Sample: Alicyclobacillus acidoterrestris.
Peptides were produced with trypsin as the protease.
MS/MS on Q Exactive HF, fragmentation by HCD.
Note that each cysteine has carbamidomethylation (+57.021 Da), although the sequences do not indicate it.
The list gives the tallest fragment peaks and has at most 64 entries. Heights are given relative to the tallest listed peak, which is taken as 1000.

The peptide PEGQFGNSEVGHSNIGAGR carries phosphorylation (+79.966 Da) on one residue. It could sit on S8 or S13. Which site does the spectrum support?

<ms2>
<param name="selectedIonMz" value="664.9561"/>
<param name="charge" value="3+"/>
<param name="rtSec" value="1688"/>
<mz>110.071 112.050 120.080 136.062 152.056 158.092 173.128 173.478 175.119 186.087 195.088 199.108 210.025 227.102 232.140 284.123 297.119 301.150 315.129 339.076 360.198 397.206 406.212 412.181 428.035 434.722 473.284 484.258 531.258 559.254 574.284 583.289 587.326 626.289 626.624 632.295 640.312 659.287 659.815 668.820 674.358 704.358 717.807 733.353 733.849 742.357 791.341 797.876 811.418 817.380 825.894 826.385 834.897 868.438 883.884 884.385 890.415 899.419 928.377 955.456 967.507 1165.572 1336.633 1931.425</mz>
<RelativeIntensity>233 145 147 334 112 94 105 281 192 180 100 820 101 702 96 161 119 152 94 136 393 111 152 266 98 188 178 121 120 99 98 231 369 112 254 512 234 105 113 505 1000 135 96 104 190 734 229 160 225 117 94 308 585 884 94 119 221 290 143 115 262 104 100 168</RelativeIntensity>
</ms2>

The site is S8, and the peptide is written PEGQFGNS(+79.97)EVGHSNIGAGR. S8 accounts for y7 at 674.358, y9 at 868.438 and y10 at 967.507, which S13 cannot do.

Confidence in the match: 99%
Ion assignments: immonium H = 110.07; immonium F = 120.08; y1-NH3 = 158.09; y1 = 175.12; internal GQ = 186.09; internal GH = 195.09; a2 = 199.11; b2 = 227.10; y2 = 232.14; b3 = 284.12; internal EGQ-H2O = 297.12; internal EGQ = 315.13; y4 = 360.20; y8-H2O++ = 397.21; y8++ = 406.21; b4 = 412.18; y9++ = 434.72; y5 = 473.28; y10++ = 484.26; a5 = 531.26; b5 = 559.25; y12-H3PO4++ = 583.29; y6 = 587.33; precursor-H3PO4+++ = 632.30; y13-H3PO4++ = 640.31; precursor-NH3+++ = 659.29; y14-H3PO4++ = 668.82; y7 = 674.36; y14++ = 717.81; y15-H3PO4++ = 742.36; y15++ = 791.34; y8 = 811.42; y17-H3PO4++ = 834.90; y9 = 868.44; y17++ = 883.88; y17++ 13C = 884.39; y18-H3PO4++ = 899.42; b9-H3PO4 = 928.38; y10 = 967.51; y12-H3PO4 = 1165.57; y14-H3PO4 = 1336.63